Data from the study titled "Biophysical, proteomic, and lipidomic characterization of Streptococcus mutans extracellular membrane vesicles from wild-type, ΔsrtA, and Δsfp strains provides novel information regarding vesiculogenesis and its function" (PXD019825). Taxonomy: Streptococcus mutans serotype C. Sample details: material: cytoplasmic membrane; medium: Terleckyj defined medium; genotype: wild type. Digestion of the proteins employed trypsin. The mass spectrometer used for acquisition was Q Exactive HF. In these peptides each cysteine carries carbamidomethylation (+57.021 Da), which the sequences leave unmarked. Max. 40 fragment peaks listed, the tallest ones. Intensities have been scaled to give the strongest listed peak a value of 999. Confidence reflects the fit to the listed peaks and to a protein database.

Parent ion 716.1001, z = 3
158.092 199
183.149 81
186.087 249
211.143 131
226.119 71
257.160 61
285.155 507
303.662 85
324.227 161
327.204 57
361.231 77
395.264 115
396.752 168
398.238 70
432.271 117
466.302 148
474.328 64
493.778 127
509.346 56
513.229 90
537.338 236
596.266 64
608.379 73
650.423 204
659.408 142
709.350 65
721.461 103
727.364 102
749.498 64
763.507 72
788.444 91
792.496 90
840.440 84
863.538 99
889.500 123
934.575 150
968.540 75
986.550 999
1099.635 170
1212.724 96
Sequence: NAVLPLLAAAILPTEGQTLLK 0.99
Modified residues: none; Formula: C99H172N24O28; Monoisotopic mass: 2145.2773 Da; Error: +0.5 ppm; Matched intensity: 79%; Backbone bonds with an ion: 14 of 20; From protein: UDP-N-acetylglucosamine 1-carboxyvinyltransferase 1 (murA1, Q8DT57); Residues: 24-44; Protein's organism: Streptococcus mutans; Measured neutral mass: 2145.278 Da
Labelled peaks:
158.092 → a2
183.149 → int(LP-CO)
186.087 → b2
211.143 → int(LP)
257.160 → a3
285.155 → b3
324.227 → int(LPL)
327.204 → int(LAAA)
395.264 → int(PLLA)
398.238 → b4
466.302 → int(PLLAA)
474.328 → y4
493.778 → y9 2+
513.229 → int(PTEGQ)
537.338 → int(PLLAAA)
608.379 → b6
659.408 → y6
721.461 → b7
788.444 → y7
792.496 → b8
863.538 → b9
889.500 → y8
934.575 → b10
968.540 → y9-H2O
986.550 → y9
1099.635 → y10
1212.724 → y11